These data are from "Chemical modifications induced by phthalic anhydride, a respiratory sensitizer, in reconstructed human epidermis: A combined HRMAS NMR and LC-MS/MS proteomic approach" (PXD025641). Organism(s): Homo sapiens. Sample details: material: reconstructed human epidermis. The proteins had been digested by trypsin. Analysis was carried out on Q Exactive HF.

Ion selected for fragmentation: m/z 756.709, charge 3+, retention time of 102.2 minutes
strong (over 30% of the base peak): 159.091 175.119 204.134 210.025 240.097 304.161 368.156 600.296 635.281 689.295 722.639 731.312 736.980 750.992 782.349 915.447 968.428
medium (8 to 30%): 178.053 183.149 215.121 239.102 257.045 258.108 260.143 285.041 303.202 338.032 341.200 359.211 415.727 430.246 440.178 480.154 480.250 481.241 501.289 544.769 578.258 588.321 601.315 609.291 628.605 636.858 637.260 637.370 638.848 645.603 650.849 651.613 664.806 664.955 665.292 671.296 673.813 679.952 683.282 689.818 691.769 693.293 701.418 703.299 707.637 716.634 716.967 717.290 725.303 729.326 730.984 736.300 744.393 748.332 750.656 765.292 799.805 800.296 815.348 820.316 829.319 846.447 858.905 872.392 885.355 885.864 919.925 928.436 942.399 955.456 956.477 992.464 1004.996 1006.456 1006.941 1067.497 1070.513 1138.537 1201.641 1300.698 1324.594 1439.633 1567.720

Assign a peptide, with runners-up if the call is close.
{"KMVAASIKDGEAVWFGC(+57.02)DVGK": "99%"}

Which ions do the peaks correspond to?
204.13: y2 +GK
303.20: y3 +V
578.26: y5 +C(+57.02)D
635.28: y6 +G
782.35: y7 +F
968.43: y8 +W
1067.50: y9 +V
1138.54: y10 +A
1324.59: y12 +GE
1439.63: y13 +D
1567.72: y14 +K
955.46: y18 2+
1005.00: y19 2+ +V
1070.51: y20 2+ +M
260.14: b2 +KM
359.21: b3 +V
430.25: b4 +A
501.29: b5 +A
588.32: b6 +S
601.32: b12 2+
1300.70: b13 +V
650.85: b13 2+
341.20: b3-H2O
240.10: int(GEA-H2O)
258.11: int(GEA)
480.15: int(FGC(+57.02)D)
159.09: Imm-W

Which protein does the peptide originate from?
Bleomycin hydrolase (BLMH, Q13867), residues 310 to 330.

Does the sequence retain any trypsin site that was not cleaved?
Missed cleavage count: 2; located after K1 and K8.